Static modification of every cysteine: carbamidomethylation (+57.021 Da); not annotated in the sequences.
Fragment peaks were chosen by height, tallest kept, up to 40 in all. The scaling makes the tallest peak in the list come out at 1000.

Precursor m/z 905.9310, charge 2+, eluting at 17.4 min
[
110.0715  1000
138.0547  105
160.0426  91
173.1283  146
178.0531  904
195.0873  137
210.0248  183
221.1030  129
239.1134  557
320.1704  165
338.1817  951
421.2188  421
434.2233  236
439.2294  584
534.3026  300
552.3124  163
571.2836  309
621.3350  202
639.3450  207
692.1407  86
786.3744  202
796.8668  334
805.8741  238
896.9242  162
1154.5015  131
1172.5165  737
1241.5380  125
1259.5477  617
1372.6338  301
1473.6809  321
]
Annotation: 110.0715 Imm-H, 173.1283 a2+, 195.0873 HG internal, 221.1030 HT-H2O internal, 239.1134 HT internal, 320.1704 b3-H2O+, 338.1817 b3+, 421.2188 b4-H2O+, 434.2233 y4+, 439.2294 b4+, 534.3026 b5-H2O+, 552.3124 b5+, 571.2836 y5+, 621.3350 b6-H2O+, 639.3450 b6+, 786.3744 y7+, 796.8668 y15-H2O++, 805.8741 y15++, 896.9242 parent-H2O++, 1154.5015 y11-H2O+, 1172.5165 y11+, 1241.5380 y12-H2O+, 1259.5477 y12+, 1372.6338 y13+, 1473.6809 y14+
Sequence: TVHTLSPSSDSQHGTEK
Est. probability: 0.99
Alternatives: none close
Formula: C74H119N23O30; Precursor mass error: -1.0 ppm; Cleavages seen: 8 of 16; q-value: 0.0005; Measured neutral mass: 1809.847 Da

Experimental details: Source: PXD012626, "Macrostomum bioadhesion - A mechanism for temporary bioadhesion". The sample comes from Macrostomum lignano. Sample conditions: strain: DV1; material: adhesive footprints. Protease: trypsin. The spectra come from Q Exactive, and fragmentation was by HCD.